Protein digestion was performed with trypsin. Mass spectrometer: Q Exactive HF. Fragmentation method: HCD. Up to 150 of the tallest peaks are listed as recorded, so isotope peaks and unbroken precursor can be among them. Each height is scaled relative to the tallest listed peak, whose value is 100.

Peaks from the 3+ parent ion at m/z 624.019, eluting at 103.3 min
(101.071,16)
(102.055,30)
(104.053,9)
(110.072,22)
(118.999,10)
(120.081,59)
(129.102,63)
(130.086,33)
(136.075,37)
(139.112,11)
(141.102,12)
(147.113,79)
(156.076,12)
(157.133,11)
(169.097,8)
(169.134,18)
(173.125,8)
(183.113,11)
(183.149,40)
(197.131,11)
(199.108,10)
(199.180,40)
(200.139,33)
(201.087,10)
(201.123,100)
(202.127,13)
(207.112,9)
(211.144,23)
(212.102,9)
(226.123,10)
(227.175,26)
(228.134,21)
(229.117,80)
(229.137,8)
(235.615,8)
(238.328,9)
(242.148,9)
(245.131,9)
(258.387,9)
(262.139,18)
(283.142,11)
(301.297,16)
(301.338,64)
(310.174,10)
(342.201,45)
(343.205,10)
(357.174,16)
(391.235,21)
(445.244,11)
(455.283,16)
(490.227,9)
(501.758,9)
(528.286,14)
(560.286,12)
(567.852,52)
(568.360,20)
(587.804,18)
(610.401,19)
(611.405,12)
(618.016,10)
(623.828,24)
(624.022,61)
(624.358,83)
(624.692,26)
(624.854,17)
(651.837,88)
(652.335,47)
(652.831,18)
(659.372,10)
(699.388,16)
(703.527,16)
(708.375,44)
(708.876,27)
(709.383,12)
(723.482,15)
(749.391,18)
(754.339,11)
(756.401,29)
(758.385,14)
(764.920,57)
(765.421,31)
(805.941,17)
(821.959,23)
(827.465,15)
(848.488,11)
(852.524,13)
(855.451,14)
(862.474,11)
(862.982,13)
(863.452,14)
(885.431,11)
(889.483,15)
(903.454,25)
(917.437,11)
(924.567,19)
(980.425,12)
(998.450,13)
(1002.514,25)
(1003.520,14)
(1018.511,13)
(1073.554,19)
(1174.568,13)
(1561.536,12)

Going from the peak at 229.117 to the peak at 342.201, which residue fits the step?
The gap equals 113.084 and corresponds to leucine or isoleucine (L/I), which has a residue mass of 113.084.

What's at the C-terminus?
Lysine, i.e. K.

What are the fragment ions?
ion	m/z
y1	147.113
y2	262.139
y5	659.372
y7	903.454
y8	1002.514
y8++	501.758
y9	1073.554
y10++	587.804
y12++	651.837
y13++	708.375
y14++	764.920
b2	229.117
b3	342.201
b4	455.283
b16++	862.474
y1-H2O	129.102
y1-NH3	130.086
y6-H2O	756.401
y7-H2O	885.431
y9-H2O++	528.286
a2	201.123
parent-H2O+++	618.016
int(LGA)	242.148
int(LQD)	357.174
Imm-Q	101.071
Imm-E	102.055
a2 13C	202.127
b3 13C	343.205
y12++ 13C	652.335
y12++ 13C2	652.831
y13++ 13C	708.876
y13++ 13C2	709.383
y14++ 13C	765.421
b16++ 13C	862.982
y8 13C	1003.520

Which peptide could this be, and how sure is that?
DLILLGATAVEDRLQDK, probability 0.90

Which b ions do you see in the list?
b2, b3, b4 and b16.